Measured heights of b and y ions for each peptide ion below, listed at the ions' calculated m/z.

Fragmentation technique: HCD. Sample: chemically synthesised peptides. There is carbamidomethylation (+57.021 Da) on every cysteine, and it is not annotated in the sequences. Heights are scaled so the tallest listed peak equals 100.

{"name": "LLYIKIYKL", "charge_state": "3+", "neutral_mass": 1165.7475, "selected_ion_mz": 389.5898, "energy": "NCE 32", "mz": [132.1019,227.1754,260.1969,332.7232,389.2653,390.2387,423.2602,470.7969,518.3337,527.3390,536.3442,631.4178,664.4392,777.5233,940.5866], "intensity": [34,31,78,13,5,20,79,25,84,7,38,16,100,44,19], "ann": ["y1","b2","y2","y5(2+)","y6(2+)","b3","y3","y7(2+)","b8(2+)","y8(2+)","y4","b5","y5","y6","y7"]}

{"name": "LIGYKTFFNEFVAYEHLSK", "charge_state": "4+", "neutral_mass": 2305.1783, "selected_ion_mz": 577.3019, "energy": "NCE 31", "mz": [147.1128,227.1754,234.1448,242.6475,284.1969,347.2289,388.7005,424.2191,473.7533,484.2878,547.2875,607.3162,611.8088,613.3304,620.6490,668.8303,694.0107,731.7054,742.3644,776.3937,815.8986,823.4713,847.4308,866.4225,946.4993,1093.5676,1213.6252,1222.6102,1336.6532], "intensity": [7,30,12,2,3,6,9,19,14,17,9,4,2,21,3,3,15,3,2,42,2,2,100,8,42,15,3,3,3], "ann": ["y1","b2","y2","y4(2+)","b3","y3","y6(2+)","y7(2+)","y8(2+)","y4","y9(2+)","b10(2+)","y10(2+)","y5","y15(3+)","y11(2+)","y17(3+)","y18(3+)","y12(2+)","y6","y13(2+)","b7","y7","y14(2+)","y8","y9","b10","y10","y11"]}

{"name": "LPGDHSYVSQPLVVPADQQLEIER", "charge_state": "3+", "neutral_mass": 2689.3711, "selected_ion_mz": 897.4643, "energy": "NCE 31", "mz": [175.1190,211.1441,304.1616,417.2456,435.2112,478.7273,520.2514,542.7565,546.2882,591.2829,599.8068,607.2834,647.8250,649.3409,659.3723,697.3591,770.3468,787.4308,869.4152,915.4894,956.4472,1030.5164,1084.5059,1101.5535,1181.5586,1198.6062,1294.6426,1297.6747,1393.7111,1396.7430,1492.7794,1606.8799], "intensity": [5,19,3,6,3,1,4,14,4,24,28,2,8,4,6,2,4,5,10,17,4,10,38,9,4,100,5,17,4,8,4,2], "ann": ["y1","b2","y2","y3","b8(2+)","b9(2+)","b5","b10(2+)","y4","b11(2+)","y10(2+)","b6","b12(2+)","y11(2+)","y5","b13(2+)","b7","y6","b8","y7","b9","y8","b10","y9","b11","y10","b12","y11","b13","y12","b14","y14"]}

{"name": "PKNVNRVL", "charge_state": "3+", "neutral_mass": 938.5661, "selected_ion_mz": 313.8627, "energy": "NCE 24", "mz": [132.1019,170.6026,220.1368,226.1550,231.1703,277.1583,300.6950,340.1979,355.2088,387.2714,404.7430,421.7640,439.2664,501.3144,600.3828,714.4257], "intensity": [41,4,4,16,10,6,4,22,67,71,45,90,4,100,16,20], "ann": ["y1","b3(2+)","b4(2+)","b2","y2","b5(2+)","y5(2+)","b3","b6(2+)","y3","b7(2+)","y7(2+)","b4","y4","y5","y6"]}

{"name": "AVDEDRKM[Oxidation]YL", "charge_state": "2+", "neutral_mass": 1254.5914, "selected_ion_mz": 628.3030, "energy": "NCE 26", "mz": [171.1128,295.1652,481.2240,485.7368,543.2502,562.7557,592.7844,726.3967,814.4053,961.4407,1085.4932], "intensity": [60,20,40,40,80,60,40,40,40,20,100], "ann": ["b2","y2","b8(2+)","y7(2+)","y8(2+)","b9(2+)","y9(2+)","y5","b7","b8","y8"]}

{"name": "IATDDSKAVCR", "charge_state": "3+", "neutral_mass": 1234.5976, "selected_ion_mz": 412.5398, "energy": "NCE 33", "mz": [175.1190,185.1284,317.1787,335.1496,360.6947,418.2082,434.2180,475.7216,505.2551,526.2455,561.7640,633.3501,720.3821,835.4091,950.4360,1051.4836], "intensity": [14,17,8,18,28,22,29,26,100,47,43,26,36,25,26,2], "ann": ["y1","b2","y5(2+)","y2","y6(2+)","y7(2+)","y3","y8(2+)","y4","y9(2+)","y10(2+)","y5","y6","y7","y8","y9"]}

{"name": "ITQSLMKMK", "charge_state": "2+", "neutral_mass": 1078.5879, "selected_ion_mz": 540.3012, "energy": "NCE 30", "mz": [147.1128,215.1390,278.1533,406.2483,430.2296,433.2354,483.7592,537.2888,650.3728,674.3542,737.4048,865.4634,966.5111], "intensity": [27,47,16,17,9,21,100,26,20,3,86,70,58], "ann": ["y1","b2","y2","y3","b4","y7(2+)","y8(2+)","y4","y5","b6","y6","y7","y8"]}

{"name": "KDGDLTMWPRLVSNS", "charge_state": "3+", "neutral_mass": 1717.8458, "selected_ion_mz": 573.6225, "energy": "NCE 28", "mz": [106.0499,220.0928,244.1292,301.1506,307.1248,315.6583,386.7192,416.1776,474.2182,479.7589,529.2617,600.7952,630.3093,657.3372,675.3784,706.8714,750.3874,761.3498,772.4312,807.4089,947.4291,958.5105,1089.5510], "intensity": [55,15,5,2,8,2,7,11,8,6,19,13,38,29,2,76,46,100,74,59,12,12,2], "ann": ["y1","y2","b2","b3","y3","b6(2+)","y7(2+)","b4","b8(2+)","y8(2+)","b5","b10(2+)","b6","b11(2+)","y6","b12(2+)","b13(2+)","b7","y7","b14(2+)","b8","y8","y9"]}

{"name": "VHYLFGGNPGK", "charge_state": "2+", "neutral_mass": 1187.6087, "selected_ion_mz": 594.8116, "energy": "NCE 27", "mz": [147.1128,204.1343,237.1346,301.1870,400.1979,415.2299,472.2514,513.2820,529.2729,545.2775,660.3504,676.3413,717.3719,774.3933,789.4254,888.4363,952.4887,1042.5105], "intensity": [3,2,100,25,44,2,3,11,17,59,6,29,1,2,35,9,97,2], "ann": ["y1","y2","b2","y3","b3","y4","y5","b4","y6","y10(2+)","b5","y7","b6","b7","y8","b8","y9","b10"]}

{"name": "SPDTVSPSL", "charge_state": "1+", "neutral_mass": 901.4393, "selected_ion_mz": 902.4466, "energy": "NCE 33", "mz": [132.1019,185.0921,219.1339,300.1190,316.1867,401.1667,403.2187,500.2351,587.2672,684.3199,771.3519], "intensity": [1,54,25,44,83,100,67,50,40,2,2], "ann": ["y1","b2","y2","b3","y3","b4","y4","b5","b6","b7","b8"]}

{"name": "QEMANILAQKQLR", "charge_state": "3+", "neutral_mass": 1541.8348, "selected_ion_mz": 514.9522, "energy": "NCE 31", "mz": [175.1190,258.1085,272.6819,288.2030,336.7112,372.2298,389.1489,416.2616,428.7718,485.3138,542.3353,544.3566,574.2289,577.8538,643.3741,672.4152,687.3130,707.8954,743.4523,856.5363,969.6204,1083.6633], "intensity": [12,9,4,8,3,26,2,21,40,28,57,30,3,100,56,39,3,8,95,50,5,2], "ann": ["y1","b2","y4(2+)","y2","y5(2+)","y6(2+)","b3","y3","y7(2+)","y8(2+)","y9(2+)","y4","b5","y10(2+)","y11(2+)","y5","b6","y12(2+)","y6","y7","y8","y9"]}